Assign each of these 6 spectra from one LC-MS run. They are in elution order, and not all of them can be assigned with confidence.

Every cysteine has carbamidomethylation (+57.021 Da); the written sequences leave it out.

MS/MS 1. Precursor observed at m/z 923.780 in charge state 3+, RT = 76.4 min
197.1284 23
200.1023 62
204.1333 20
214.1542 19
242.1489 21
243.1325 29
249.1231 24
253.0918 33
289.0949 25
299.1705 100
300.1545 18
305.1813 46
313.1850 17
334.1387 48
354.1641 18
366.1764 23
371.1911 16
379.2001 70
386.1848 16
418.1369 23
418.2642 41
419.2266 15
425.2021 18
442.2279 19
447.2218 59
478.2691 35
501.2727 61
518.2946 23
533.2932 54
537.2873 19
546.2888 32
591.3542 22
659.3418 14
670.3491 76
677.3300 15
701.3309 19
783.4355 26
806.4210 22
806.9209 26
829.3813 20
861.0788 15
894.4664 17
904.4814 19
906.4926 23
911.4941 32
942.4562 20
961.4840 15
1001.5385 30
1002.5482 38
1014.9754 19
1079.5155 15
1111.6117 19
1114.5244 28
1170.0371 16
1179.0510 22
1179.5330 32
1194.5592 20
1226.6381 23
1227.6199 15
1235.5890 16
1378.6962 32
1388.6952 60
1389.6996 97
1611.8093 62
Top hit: VAQLEAQCQEPCKDTVQIHDITGK picked at isotope +1 (90%)
Modifications: only the fixed ones; Calculated monoisotopic mass: 2767.3269 Da; Cleavages seen: 14 of 23; Protein match: Fibrinogen gamma chain (FGG, P02679); Organism: Homo sapiens
Marked peaks:
  204.1333 y2
  299.1705 b3
  305.1813 y3
  313.1850 int. AQL
  366.1764 int. IHD
  371.1911 int. QLE
  386.1848 int. PCK
  418.1369 int. CQE
  418.2642 y4
  442.2279 int. AQLE
  533.2932 y5
  670.3491 y6
  701.3309 int. PCKDTV
  783.4355 y7
  894.4664 y8-NH3
  911.4941 y8
  1014.9754 y17²⁺
  1111.6117 y10
  1114.5244 y19²⁺
  1170.0371 y20-H2O²⁺
  1179.0510 y20²⁺
  1226.6381 y11
  1235.5890 y21²⁺
  1611.8093 y14

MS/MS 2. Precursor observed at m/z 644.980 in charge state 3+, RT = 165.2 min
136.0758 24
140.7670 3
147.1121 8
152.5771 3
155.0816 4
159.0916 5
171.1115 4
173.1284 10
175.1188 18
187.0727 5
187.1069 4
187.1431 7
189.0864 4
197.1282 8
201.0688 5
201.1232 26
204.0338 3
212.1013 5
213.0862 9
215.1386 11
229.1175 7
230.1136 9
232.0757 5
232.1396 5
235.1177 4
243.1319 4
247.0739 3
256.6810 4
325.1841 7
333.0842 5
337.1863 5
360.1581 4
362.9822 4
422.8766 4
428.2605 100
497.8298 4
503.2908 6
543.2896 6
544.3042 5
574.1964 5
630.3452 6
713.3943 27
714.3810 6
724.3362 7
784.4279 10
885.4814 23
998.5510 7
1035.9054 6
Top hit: ACGDSTLTQ[+0.9840]ITAGLDPVGR (85%); or ACGDSTLTQITAGLDPVGR picked at isotope +1 (15%)
Either deamidation, or the instrument picked a heavier isotope.
Modifications: deamidation on Q9; Calculated monoisotopic mass: 1931.9259 Da; Cleavages seen: 9 of 18; Protein match: Guanine nucleotide-binding protein G(I)/G(S)/G(T) subunit beta-2 (GNB2, P62879); Organism: Homo sapiens
Marked peaks (top candidate):
  171.1115 int. GL
  175.1188 y1
  187.1431 int. TL-CO
  189.0864 int. ST
  197.1282 int. PV
  201.1232 int. LD-CO
  212.1013 int. TAG-H2O
  213.0862 int. DP
  215.1386 int. TL
  229.1175 int. LD
  230.1136 int. TAG
  232.0757 b2
  232.1396 y2
  243.1319 int. Q[+0.9840]I
  333.0842 int. CGD
  428.2605 y4
  543.2896 y5
  574.1964 b6-H2O
  713.3943 y7
  784.4279 y8
  885.4814 y9
  998.5510 y10

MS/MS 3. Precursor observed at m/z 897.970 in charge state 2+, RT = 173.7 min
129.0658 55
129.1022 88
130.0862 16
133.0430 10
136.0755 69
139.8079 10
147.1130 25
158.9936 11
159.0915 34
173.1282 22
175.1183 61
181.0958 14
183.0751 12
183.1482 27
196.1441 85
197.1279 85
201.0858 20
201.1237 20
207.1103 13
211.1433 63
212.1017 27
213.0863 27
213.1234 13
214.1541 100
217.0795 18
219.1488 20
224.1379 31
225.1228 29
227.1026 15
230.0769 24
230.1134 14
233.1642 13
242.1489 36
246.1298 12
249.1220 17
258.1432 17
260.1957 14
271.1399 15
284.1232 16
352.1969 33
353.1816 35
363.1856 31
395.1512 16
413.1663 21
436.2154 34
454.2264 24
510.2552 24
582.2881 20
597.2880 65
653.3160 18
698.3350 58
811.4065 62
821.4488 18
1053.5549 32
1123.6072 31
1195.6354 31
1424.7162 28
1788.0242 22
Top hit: QIQTEAAQLLTSFSEK picked at isotope +1 (90%)
Modifications: none; Calculated monoisotopic mass: 1792.9207 Da; Cleavages seen: 9 of 15; Protein match: Regulator of microtubule dynamics protein 1 (RMDN1, Q96DB5); Organism: Homo sapiens
Marked peaks:
  129.1022 y1-H2O
  130.0862 y1-NH3
  147.1130 y1
  214.1541 a2
  224.1379 b2-H2O
  225.1228 b2-NH3
  242.1489 b2
  258.1432 y2-H2O
  271.1399 int. AAQ
  352.1969 b3-H2O
  353.1816 b3-NH3
  363.1856 y3
  454.2264 b4-NH3
  510.2552 y4
  582.2881 b5-H2O
  597.2880 y5
  653.3160 b6-H2O
  698.3350 y6
  811.4065 y7
  1123.6072 y10
  1424.7162 y13

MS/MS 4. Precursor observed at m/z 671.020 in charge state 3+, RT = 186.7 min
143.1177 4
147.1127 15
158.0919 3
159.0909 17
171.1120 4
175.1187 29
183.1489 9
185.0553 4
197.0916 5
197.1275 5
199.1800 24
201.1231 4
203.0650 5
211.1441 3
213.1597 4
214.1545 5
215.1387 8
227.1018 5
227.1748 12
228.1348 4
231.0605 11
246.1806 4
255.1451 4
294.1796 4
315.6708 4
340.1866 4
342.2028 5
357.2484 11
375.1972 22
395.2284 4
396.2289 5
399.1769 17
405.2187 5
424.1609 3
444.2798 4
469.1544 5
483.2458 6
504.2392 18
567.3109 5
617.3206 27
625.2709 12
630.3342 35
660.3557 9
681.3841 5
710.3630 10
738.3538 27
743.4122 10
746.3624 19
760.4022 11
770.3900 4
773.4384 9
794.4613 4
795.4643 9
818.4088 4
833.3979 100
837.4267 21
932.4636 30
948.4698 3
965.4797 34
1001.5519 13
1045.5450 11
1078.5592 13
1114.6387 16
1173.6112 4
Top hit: FNHPEIVQLVSELEAER picked at isotope +1 (90%)
Modifications: none; Calculated monoisotopic mass: 2009.0218 Da; Cleavages seen: 12 of 16; Protein match: 5'-deoxynucleotidase HDDC2 (HDDC2, Q7Z4H3); Organism: Homo sapiens
Marked peaks:
  158.0919 y1-NH3
  175.1187 y1
  213.1597 int. IV
  227.1018 int. PE
  228.1348 int. VQ
  340.1866 int. PEI
  342.2028 int. EIV
  375.1972 y3
  399.1769 b3
  483.2458 b8²⁺
  504.2392 y4
  567.3109 int. PEIVQ
  617.3206 y5
  625.2709 b5
  710.3630 a6
  738.3538 b6
  746.3624 y6
  818.4088 b14²⁺
  833.3979 y7
  837.4267 b7
  932.4636 y8
  948.4698 b8-NH3
  965.4797 b8
  1045.5450 y9
  1078.5592 b9
  1173.6112 y10

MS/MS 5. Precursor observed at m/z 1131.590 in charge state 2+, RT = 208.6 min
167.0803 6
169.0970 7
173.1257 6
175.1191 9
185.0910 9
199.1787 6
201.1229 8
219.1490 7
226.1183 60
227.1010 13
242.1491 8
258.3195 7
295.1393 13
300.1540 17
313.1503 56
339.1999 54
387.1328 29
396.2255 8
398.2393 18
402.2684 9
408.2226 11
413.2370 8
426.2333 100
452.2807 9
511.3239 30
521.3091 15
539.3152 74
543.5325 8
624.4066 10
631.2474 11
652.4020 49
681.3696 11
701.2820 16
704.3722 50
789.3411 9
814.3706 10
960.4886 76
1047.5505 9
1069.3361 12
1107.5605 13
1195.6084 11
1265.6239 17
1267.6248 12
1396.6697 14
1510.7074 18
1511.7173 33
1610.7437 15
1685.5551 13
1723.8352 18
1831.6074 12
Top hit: SPQLILVNMASFPECTAAAIK picked at isotope +1 (80%); or SPQLILVN[+0.9840]MASFPECTAAAIK (10%)
Either deamidation, or the instrument picked a heavier isotope.
Protein match: Ribosome-recycling factor, mitochondrial (MRRF, Q96E11); Organism: Homo sapiens
Marked peaks (top candidate):
  167.0803 b2-H2O
  185.0910 b2
  226.1183 int. PQ
  227.1010 int. PE
  242.1491 int. QL
  295.1393 b3-H2O
  313.1503 b3
  339.1999 int. PQL
  387.1328 int. PEC
  398.2393 a4
  402.2684 y4
  408.2226 b4-H2O
  426.2333 b4
  511.3239 a5
  521.3091 b5-H2O
  539.3152 b5
  624.4066 a6
  652.4020 b6
  960.4886 y9
  1107.5605 y10
  1265.6239 y12
  1396.6697 y13
  1510.7074 y14
  1511.7173 y14 isotope

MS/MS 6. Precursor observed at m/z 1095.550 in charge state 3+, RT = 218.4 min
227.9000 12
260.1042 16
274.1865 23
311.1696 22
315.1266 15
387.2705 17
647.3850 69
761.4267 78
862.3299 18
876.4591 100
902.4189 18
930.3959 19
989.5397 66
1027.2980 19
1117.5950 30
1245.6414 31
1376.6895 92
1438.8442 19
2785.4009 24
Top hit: NEANDPALKDELLAEANVMQQLDNPYIVR picked at isotope +1 (85%)
Modifications: none; Calculated monoisotopic mass: 3282.6191 Da; Cleavages seen: 10 of 28; Protein match: Tyrosine-protein kinase SYK (SYK, P43405); Organism: Homo sapiens
Marked peaks:
  260.1042 int. MQ
  274.1865 y2
  315.1266 b3
  387.2705 y3
  647.3850 y5
  761.4267 y6
  876.4591 y7
  989.5397 y8
  1117.5950 y9
  1245.6414 y10
  1376.6895 y11

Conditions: Species sampled: Homo sapiens. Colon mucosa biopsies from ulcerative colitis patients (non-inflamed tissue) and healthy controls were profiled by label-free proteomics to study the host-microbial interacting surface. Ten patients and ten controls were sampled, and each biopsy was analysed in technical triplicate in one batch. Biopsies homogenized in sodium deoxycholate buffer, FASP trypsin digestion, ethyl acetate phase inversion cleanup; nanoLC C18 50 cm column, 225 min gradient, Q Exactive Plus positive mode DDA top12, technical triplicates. Experimental condition: material: colon mucosa biopsy (sigmoid); clinical group: healthy control; method: nanoLC C18, Q Exactive Plus, positive DDA, label-free. Protein cleavage by trypsin. Fragmentation = HCD.